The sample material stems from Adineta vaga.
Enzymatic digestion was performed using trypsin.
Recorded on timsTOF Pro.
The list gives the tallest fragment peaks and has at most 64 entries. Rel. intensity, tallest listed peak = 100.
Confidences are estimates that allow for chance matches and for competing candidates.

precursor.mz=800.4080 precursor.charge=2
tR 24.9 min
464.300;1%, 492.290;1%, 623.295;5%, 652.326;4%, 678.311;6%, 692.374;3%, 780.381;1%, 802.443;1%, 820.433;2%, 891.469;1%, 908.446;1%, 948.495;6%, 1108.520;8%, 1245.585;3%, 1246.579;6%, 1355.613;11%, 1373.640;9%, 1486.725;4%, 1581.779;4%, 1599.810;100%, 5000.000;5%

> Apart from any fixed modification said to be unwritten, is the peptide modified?
Yes, report carbamidomethylation on C5.

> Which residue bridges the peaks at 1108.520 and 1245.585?
A difference of 137.065 is observed; it matches histidine (H), residue mass 137.059.

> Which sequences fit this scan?
IIQHC[+57.0215]GAQQEFIR 0.99

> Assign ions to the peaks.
[(464.300, "a4"), (492.290, "b4"), (623.295, "y10(2+)"), (652.326, "b5"), (678.311, "y11-18(2+)"), (692.374, "y5"), (780.381, "b7"), (820.433, "y6"), (891.469, "y7"), (908.446, "b8"), (948.495, "y8"), (1108.520, "y9"), (1245.585, "y10"), (1355.613, "y11-18"), (1373.640, "y11"), (1486.725, "y12"), (1599.810, "prec")]

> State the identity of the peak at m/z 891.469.
m/z 891.469, ion y7, the last 7 residues (AQQEFIR), charge 1+.

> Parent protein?
dynamin GTPase (EDS130_LOCUS13615, A0A814F379, Adineta ricciae), residues 443 to 455 (not unique: other genes encoding it, 18).